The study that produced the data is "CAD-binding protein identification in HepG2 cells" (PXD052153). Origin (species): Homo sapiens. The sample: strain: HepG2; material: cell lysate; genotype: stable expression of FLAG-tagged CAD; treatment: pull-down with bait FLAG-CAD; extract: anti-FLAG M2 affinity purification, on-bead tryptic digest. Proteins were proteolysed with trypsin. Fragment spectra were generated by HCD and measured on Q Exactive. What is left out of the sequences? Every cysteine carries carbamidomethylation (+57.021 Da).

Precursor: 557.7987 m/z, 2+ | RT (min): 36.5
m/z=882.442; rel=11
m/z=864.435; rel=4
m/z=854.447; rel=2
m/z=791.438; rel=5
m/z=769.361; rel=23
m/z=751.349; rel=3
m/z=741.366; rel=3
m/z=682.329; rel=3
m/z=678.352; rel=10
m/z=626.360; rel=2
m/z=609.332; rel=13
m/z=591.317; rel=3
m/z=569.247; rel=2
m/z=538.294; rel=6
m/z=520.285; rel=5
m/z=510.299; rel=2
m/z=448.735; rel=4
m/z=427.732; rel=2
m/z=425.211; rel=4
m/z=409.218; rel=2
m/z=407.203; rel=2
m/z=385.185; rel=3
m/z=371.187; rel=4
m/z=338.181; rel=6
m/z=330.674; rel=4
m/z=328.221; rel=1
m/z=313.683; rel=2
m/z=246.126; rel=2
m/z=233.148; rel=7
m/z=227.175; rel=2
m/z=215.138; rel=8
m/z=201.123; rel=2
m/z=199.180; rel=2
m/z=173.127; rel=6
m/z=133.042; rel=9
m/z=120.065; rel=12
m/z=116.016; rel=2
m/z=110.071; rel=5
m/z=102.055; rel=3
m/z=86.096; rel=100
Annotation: 86.096 Imm-L/I, 102.055 y1-H2O, 110.071 Imm-H, 120.065 y1, 133.042 Imm-C(cam), 173.127 a2, 199.180 internal LL-CO, 201.123 b2, 215.138 y2-H2O, 227.175 internal LL, 233.148 y2, 328.221 y3-H2O, 338.181 b3, 385.185 b7^2, 407.203 b4-H2O, 409.218 internal HSLA, 425.211 b4, 448.735 y8-H2O^2, 510.299 a5, 520.285 b5-H2O, 538.294 b5, 591.317 b6-H2O, 609.332 b6, 741.366 a7, 751.349 b7-H2O, 769.361 b7, 854.447 a8, 864.435 b8-H2O, 882.442 b8
Best candidate: TVHSLACLLT
Conf.: near certain, 99%
Modified residues: only the fixed ones; Molecular formula: C48H83N13O15S; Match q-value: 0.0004; Organism: Homo sapiens; Measured neutral mass: 1113.583 Da; Cleavage: one end was not made by the enzyme; Order not fixed by the main ion series: T1-V2